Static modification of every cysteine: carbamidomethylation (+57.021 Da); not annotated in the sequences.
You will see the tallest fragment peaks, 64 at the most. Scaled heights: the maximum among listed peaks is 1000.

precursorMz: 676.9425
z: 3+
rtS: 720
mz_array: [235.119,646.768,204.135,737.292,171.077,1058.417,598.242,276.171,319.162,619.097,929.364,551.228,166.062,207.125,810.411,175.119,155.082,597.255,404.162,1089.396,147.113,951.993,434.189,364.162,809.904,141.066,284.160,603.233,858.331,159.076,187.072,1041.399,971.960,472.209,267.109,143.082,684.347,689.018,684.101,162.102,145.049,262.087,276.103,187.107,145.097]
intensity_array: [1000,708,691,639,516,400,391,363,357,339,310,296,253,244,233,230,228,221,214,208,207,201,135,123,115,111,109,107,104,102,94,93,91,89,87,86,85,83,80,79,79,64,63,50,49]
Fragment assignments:
147.113 y1 +K
204.135 y2 +G
319.162 y3 +D
434.189 y4 +D
597.255 y5 +Y
858.331 y7 +TC
929.364 y8 +A
1058.417 y9 +E
598.242 y10^2 +H
646.768 y11^2 +P
187.072 b2 +GE
737.292 b6
187.107 y2-NH3
1041.399 y9-NH3
159.076 a2
207.125 internal PH-CO
235.119 internal PH
262.087 internal TC
267.109 internal HE
276.171 internal FK
364.162 internal PHE
404.162 internal KCD
551.228 internal FKCD
Proposed peptide: GEFKCDPHEATCYDDGK [99%]
Modifications: only the fixed ones; Theoretical neutral mass: 2027.7989 Da; Error: +3.3 ppm; From protein: Fibronectin (Fn1, P11276); Protein positions: 2374-2390; Order taken from the database: G1-E2, F3-D6, T11-C12

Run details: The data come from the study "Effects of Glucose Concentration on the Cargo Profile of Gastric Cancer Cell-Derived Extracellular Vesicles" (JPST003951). The sample under study is from Mus musculus. Protein cleavage by trypsin. Measured on Q Exactive.